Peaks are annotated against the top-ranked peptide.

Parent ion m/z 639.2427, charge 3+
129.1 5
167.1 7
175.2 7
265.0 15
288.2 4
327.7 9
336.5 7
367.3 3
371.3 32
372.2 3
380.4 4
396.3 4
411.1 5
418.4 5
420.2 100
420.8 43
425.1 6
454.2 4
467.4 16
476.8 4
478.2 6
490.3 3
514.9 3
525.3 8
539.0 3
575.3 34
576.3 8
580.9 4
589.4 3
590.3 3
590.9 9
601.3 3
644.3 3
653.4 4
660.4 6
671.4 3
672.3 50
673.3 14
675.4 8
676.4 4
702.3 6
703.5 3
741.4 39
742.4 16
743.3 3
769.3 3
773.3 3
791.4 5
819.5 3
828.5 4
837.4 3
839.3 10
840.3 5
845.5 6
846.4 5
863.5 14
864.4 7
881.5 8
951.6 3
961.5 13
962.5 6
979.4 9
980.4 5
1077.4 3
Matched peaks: 175.2 y1; 478.2 y4; 575.3 y5; 839.3 y7; 420.2 y7^2+; 525.3 y9^2+; 1077.4 b9; 644.3 y6-98; 741.4 y7-98; 371.3 y7-98^2+; 951.6 y9-98; 769.3 b7-98; 979.4 b9-98; 490.3 b9-98^2+; 539.0 b10-98^2+; 672.3 a6; 576.3 y5 iso1; 840.3 y7 iso1; 980.4 b9-98 iso1
Best match: TSS(ph)KESS(ph)PIPS(ph)PTSDR [outside chance, 20%] / TSSKES(ph)S(ph)PIPS(ph)PTSDR [outside chance, 15%] / T(ph)SSKESS(ph)PIPS(ph)PTSDR [outside chance, 15%] / TS(ph)SKESS(ph)PIPS(ph)PTSDR [outside chance, 15%]
The peaks do not settle the modification site.

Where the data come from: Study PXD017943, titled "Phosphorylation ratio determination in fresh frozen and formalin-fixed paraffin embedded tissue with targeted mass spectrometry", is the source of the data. Species of origin: Homo sapiens. Experimental condition: material: fresh frozen brain tissue; clinical group: normal brain. Acquisition instrument: Orbitrap Fusion Lumos. Fragment m/z values are accurate only to about 0.5.